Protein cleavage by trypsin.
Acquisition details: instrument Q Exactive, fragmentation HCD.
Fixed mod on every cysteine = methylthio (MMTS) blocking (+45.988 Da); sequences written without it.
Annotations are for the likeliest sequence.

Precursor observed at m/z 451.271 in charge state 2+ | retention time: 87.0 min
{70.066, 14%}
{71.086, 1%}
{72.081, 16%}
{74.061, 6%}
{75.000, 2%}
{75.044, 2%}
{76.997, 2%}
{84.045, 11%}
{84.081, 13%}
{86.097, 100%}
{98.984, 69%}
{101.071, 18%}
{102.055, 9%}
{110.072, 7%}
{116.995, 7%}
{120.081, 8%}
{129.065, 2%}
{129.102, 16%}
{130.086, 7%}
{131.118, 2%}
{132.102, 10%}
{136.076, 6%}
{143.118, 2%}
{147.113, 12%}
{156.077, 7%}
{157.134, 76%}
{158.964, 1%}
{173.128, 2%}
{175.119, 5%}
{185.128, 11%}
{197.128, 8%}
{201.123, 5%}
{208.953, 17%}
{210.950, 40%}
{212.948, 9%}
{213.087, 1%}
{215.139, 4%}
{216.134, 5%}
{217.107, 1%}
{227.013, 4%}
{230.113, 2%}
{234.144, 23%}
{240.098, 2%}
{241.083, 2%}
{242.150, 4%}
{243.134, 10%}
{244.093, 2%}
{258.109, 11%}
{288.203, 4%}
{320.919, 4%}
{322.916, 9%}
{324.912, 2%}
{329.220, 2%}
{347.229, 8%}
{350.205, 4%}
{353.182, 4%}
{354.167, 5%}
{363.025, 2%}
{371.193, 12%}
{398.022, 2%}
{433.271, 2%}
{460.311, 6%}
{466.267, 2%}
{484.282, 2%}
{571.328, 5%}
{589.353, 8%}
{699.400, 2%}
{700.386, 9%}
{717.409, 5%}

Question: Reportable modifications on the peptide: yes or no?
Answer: No reportable modification.

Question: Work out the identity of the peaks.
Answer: 86.10 imm L/I | 157.13 a2 | 234.14 y2 | 101.07 imm Q | 129.10 y1-H2O | 84.08 imm K-NH3 | 147.11 y1 | 371.19 internal LQE | 185.13 b2 | 84.05 imm E-H2O | 700.39 y6-NH3 | 102.06 imm E | 347.23 y3 | 589.35 y5 | 130.09 y1-NH3 | 460.31 y4 | 216.13 y2-H2O | 717.41 y6 | 353.18 internal LQE-H2O | 350.21 y6-H2O 2+ | 699.40 y6-H2O | 329.22 y3-H2O

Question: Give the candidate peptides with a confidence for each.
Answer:
* ALQELLSK	0.99

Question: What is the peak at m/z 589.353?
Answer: The peak at m/z 589.353 comes from y5, that is, the last 5 residues (ELLSK), charge 1+.

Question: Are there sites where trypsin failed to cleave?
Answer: None present.